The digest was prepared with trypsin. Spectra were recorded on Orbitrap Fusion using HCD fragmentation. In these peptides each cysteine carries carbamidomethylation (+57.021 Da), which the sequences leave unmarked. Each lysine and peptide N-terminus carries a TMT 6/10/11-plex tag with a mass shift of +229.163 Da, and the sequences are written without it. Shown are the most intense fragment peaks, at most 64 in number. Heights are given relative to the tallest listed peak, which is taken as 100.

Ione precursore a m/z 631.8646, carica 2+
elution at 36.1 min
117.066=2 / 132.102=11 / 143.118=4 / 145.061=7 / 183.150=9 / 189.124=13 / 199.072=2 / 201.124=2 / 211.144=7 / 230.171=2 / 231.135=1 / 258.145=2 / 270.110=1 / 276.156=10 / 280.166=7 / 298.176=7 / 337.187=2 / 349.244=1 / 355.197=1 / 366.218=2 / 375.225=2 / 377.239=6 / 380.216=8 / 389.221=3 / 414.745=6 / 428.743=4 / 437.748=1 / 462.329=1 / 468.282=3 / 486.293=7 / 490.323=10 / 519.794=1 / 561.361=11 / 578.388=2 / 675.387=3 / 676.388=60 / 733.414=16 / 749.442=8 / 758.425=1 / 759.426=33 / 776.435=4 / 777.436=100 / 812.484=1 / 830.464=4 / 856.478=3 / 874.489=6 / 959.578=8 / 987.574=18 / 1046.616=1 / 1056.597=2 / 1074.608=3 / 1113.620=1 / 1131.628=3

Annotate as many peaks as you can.
132.102  y1 +L
189.124  y2 +G
276.156  y3 +S
486.293  y5 +PL
377.239  b1 +F
490.323  b2 +L
561.361  b3 +A
676.388  b4 +D
777.436  b5 +T
874.489  b6 +P
987.574  b7 +L
1074.608  b8 +S
1131.628  b9 +G
258.145  y3-18
468.282  y5-18
759.426  b5-18
856.478  b6-18
1056.597  b8-18
1113.620  b9-18
349.244  a1
462.329  a2
749.442  a5
959.578  a7
1046.616  a8
117.066  int(SG-28)
145.061  int(SG)
183.150  int(PL-28)
201.124  int(LS)
211.144  int(PL)
280.166  int(PLS-18)
298.176  int(PLS)
355.197  int(PLSG)
230.171  tag ion

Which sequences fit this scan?
* FLADTPLSGL [almost certain, 99%]

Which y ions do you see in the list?
y1, y2, y3 and y5.

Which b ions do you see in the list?
b1, b2, b3, b4, b5, b6, b7, b8 and b9.

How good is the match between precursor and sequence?
Theoretical m/z = 631.8633, thus error = +2.0 ppm.

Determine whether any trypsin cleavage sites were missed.
None.